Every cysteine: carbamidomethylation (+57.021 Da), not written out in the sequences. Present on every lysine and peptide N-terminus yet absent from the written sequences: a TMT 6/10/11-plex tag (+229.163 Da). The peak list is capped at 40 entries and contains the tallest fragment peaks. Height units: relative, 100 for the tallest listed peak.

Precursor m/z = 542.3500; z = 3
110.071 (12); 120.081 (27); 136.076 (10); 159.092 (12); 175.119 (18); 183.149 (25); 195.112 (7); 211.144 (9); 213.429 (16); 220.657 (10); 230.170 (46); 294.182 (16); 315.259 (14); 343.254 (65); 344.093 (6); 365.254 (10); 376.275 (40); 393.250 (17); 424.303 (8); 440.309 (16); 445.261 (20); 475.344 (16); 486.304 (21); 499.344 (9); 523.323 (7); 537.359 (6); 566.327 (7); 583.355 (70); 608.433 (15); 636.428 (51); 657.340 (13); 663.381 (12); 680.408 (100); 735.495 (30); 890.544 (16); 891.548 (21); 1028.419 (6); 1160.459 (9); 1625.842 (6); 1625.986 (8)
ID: LPPVVPLPPPTLR
Match confidence: almost certain
Elemental formula: C76[13C]4H134N17[15N]O17 | Calculated monoisotopic mass: 1624.0279 Da | Mass error: +0.2 ppm | Backbone bonds with an ion: 9 of 12 | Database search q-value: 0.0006 | Protein's organism: Homo sapiens | Residues the ladder does not order: P6-L7, P10-L12
Annotated peaks: 680.41: y6; 583.36: y5; 343.25: b1; 636.43: b4; 230.17: intact tag; 735.50: b5; 183.15: int PL-CO; 486.30: y4; 175.12: y1; 393.25: int PPVV; 294.18: int PPV; 890.54: y8; 440.31: b2; 608.43: a4; 315.26: a1; 663.38: y6-NH3; 211.14: int PL; 195.11: int PP; 566.33: y5-NH3; 537.36: b3

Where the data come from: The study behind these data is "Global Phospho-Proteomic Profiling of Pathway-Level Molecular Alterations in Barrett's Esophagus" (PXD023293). The analysed material came from Homo sapiens. The proteins had been digested by trypsin. The instrument was Q Exactive HF-X. Where isotope peaks gave a fragment's charge, it was converted to its singly charged m/z.